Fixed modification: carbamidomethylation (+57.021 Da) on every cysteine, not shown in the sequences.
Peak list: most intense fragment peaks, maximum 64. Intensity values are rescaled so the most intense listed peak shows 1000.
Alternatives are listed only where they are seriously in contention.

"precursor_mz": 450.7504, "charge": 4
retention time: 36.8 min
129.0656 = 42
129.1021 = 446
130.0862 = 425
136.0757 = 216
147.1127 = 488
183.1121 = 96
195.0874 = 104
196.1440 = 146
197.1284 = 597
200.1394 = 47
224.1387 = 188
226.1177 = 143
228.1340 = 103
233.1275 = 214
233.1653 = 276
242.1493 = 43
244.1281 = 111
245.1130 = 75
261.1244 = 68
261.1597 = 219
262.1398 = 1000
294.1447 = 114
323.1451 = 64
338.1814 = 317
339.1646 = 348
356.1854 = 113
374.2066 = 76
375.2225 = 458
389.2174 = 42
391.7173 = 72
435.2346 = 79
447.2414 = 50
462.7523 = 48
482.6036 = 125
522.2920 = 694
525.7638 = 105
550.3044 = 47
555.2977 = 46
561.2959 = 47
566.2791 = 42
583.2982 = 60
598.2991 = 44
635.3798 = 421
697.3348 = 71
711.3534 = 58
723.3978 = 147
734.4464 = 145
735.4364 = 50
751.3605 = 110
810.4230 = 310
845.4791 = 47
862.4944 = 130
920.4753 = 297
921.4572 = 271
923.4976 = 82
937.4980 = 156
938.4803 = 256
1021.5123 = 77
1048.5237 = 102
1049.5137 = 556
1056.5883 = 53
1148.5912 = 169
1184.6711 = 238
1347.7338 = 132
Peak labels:
147.1127	y1
262.1398	y2
375.2225	y3
522.2920	y4
635.3798	y5
734.4464	y6
862.4944	y7
1056.5883	y9
1184.6711	y10
1347.7338	y11
242.1493	b2
938.4803	b8
356.1854	b9(3+)
583.2982	b10(2+)
129.1021	y1-18
130.0862	y1-17
244.1281	y2-18
245.1130	y2-17
845.4791	y7-17
224.1387	b2-18
338.1814	b3-18
339.1646	b3-17
435.2346	b4-18
598.2991	b5-18
920.4753	b8-18
921.4572	b8-17
1048.5237	b9-18
1049.5137	b9-17
1148.5912	b10-17
195.0874	int(GH)
200.1394	int(LN-28)
228.1340	int(LN)
233.1275	int(PY-28)
233.1653	int(LF-28)
261.1244	int(PY)
261.1597	int(LF)
323.1451	int(GHQ)
389.2174	int(PYK)
711.3534	int(PYKGHQ)
136.0757	immonium Y
Proposed peptide: QLNPYKGHQVLFIDK 0.99
Elemental formula: C84H130N22O22 | Calculated monoisotopic mass: 1798.9730 Da | Mass error: -0.3 ppm | Protein match: histidine kinase (SMACR_00616, A0A8S8ZHC5) | Protein positions: 950-964 | Taxon: Sordaria macrospora | Measured neutral mass: 1798.972 Da | Order not fixed by the main ion series: Q1-L2, N3-P4, G7-H8

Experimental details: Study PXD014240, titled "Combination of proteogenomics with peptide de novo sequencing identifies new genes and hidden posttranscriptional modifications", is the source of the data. Species of origin: Sordaria macrospora. Conditions of this sample: strain: R19027 (wild type); genotype: wild type; genome: PRJNA391581; material: mycelium; time: 7 days; medium: BMM liquid medium; method: trypsin digestion, pH 8. The enzyme used for digestion was trypsin.